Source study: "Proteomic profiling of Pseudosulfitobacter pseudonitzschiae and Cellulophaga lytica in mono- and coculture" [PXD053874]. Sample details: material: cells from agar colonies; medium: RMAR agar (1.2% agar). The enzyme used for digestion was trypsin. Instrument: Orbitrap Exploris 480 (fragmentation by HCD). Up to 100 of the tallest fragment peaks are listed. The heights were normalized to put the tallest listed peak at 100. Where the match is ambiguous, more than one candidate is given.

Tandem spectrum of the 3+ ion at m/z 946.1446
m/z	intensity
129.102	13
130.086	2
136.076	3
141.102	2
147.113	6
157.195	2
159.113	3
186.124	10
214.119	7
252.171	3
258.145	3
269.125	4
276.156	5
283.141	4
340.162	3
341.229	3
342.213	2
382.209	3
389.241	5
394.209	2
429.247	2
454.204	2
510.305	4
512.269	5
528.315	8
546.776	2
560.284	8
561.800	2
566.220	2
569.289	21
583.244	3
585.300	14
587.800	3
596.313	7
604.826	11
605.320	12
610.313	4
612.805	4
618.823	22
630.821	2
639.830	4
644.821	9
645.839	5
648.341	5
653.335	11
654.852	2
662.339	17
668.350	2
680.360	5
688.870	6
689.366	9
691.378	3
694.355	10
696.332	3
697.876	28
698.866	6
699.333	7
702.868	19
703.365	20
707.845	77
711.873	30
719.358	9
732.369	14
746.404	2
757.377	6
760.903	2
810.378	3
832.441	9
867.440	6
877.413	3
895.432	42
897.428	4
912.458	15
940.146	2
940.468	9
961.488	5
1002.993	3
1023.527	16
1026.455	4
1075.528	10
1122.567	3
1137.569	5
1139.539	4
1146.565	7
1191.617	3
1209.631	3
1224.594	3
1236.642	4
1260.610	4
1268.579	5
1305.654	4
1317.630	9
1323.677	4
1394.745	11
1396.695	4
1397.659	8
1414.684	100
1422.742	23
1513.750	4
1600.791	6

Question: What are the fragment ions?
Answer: y1-H2O = 129.10, y1-NH3 = 130.09, Y immonium = 136.08, y1 = 147.11, internal-NV-CO = 186.12, internal-NV = 214.12, y2-H2O = 258.15, internal-PGN = 269.13, y2 = 276.16, internal-PGNA = 340.16, b3 = 341.23, internal-KNV = 342.21, y3 = 389.24, internal-KNVS = 429.25, internal-PGNAN = 454.20, b8^2+ = 512.27, b9-H2O^2+ = 560.28, b9^2+ = 569.29, internal-PGNANE = 583.24, b5 = 585.30, y5 = 605.32, b10-NH3^2+ = 610.31, b10^2+ = 618.82, b11-H2O^2+ = 653.34, b11^2+ = 662.34, y13-NH3^2+ = 699.33, b12-H2O^2+ = 702.87, b12-NH3^2+ = 703.37, y13^2+ = 707.85, b12^2+ = 711.87, y6 = 719.36, b6 = 732.37, y14^2+ = 757.38, y7 = 832.44, a7 = 867.44, b7 = 895.43, parent-H2O^3+ = 940.15, parent-NH3^3+ = 940.47, y8 = 961.49, b18^2+ = 1002.99, b8 = 1023.53, y9 = 1075.53, b9 = 1137.57, y10 = 1146.57, b22^2+ = 1224.59, b10 = 1236.64, y11 = 1260.61, b11-H2O = 1305.65, y12 = 1317.63, b11 = 1323.68, a12 = 1394.75, y13-NH3 = 1397.66, y13 = 1414.68, b12 = 1422.74, y14 = 1513.75, y15 = 1600.79

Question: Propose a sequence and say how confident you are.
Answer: {"ALREDFYKNVSVPGNANELNSELEK": 0.99}

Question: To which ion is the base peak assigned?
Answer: The ion observed at m/z 1414.684 is y13. It represents the last 13 residues (PGNANELNSELEK), charge 1+.

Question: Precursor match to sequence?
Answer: With a calculated m/z of 946.1419, the error comes to +2.8 ppm.

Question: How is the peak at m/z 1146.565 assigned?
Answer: That's y10 at m/z 1146.565, in other words the last 10 residues (ANELNSELEK), charge 1+.

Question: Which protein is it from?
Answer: succinate dehydrogenase (Celly_1407, F0RHX0, Cellulophaga lytica), residues 561 to 585.